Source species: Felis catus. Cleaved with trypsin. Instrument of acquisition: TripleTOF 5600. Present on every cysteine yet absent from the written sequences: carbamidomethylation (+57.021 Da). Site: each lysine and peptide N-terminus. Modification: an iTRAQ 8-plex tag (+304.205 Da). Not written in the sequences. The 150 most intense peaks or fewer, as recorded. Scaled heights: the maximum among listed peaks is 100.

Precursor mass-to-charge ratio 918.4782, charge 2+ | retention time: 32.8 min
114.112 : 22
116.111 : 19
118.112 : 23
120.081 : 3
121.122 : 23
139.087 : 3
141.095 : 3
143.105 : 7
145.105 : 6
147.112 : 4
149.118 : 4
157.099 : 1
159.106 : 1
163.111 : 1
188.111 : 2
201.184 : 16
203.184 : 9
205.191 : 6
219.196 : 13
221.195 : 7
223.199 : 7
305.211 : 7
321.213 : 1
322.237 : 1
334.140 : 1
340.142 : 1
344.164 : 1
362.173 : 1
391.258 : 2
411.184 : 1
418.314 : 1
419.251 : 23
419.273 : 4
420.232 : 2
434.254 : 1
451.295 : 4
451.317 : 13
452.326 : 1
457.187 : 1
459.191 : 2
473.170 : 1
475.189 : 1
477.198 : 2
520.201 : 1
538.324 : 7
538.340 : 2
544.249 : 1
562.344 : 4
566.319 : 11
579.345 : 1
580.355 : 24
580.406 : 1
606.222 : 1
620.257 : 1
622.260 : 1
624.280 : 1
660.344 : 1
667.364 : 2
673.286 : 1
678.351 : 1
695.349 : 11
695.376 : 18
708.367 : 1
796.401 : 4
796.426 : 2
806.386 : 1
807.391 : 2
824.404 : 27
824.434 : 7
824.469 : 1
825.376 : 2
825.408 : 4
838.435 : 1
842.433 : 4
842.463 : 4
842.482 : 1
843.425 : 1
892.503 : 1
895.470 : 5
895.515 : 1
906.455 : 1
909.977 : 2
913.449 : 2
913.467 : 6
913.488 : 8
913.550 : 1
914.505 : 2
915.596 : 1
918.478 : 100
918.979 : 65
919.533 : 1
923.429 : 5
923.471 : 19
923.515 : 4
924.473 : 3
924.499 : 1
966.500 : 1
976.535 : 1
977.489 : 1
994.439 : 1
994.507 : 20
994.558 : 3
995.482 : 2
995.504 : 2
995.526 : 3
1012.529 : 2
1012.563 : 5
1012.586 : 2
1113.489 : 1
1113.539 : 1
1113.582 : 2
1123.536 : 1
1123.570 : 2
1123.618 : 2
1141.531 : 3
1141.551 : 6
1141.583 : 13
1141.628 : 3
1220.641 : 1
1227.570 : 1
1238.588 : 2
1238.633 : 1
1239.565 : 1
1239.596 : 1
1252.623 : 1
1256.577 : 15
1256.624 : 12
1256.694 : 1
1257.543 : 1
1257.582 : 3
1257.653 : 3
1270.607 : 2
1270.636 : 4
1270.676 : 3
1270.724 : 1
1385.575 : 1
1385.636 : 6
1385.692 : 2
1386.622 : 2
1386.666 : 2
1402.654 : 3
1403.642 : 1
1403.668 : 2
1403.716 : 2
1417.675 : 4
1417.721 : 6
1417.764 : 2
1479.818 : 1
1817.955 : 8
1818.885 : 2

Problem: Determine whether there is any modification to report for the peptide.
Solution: Negative.

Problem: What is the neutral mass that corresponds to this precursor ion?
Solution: Computed: 1834.942 Da. Method: (m/z − 1.00728) × 2.

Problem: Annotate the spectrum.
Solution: 114.112 tag reporter | 116.111 tag reporter | 118.112 tag reporter | 121.122 tag reporter | 305.211 whole tag | 334.140 int. AFD | 391.258 a1 | 419.251 b1 | 451.317 y1 | 538.324 a2 | 562.344 y2-H2O | 566.319 b2 | 580.355 y2 | 667.364 a3 | 678.351 b3-NH3 | 695.376 b3 | 806.386 b4-H2O | 807.391 b4-NH3 | 824.404 b4 | 824.434 y4-H2O | 842.463 y4 | 895.470 y5-H2O | 906.455 b5-NH3 | 909.977 precursor-NH3 2+ | 913.488 y5 | 918.478 precursor 2+ | 918.979 precursor 2+ isotope | 923.471 b5 | 924.473 b5 isotope | 977.489 b6-NH3 | 994.507 b6 | 994.558 y6-H2O | 995.504 b6 isotope | 995.526 y6-NH3 | 1012.563 y6 | 1113.582 a7 | 1123.570 b7-H2O | 1141.583 b7 | 1238.588 b8-H2O | 1239.565 b8-NH3 | 1239.596 b8-H2O isotope | 1252.623 y8-H2O | 1256.624 b8 | 1270.636 y8 | 1385.636 b9 | 1417.721 y9

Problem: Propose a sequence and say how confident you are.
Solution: NFEEVAFDEK (99%)

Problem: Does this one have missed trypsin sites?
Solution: Missed sites: 0.

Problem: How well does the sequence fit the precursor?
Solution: The m/z calculates to 918.4854, so the error is -7.8 ppm.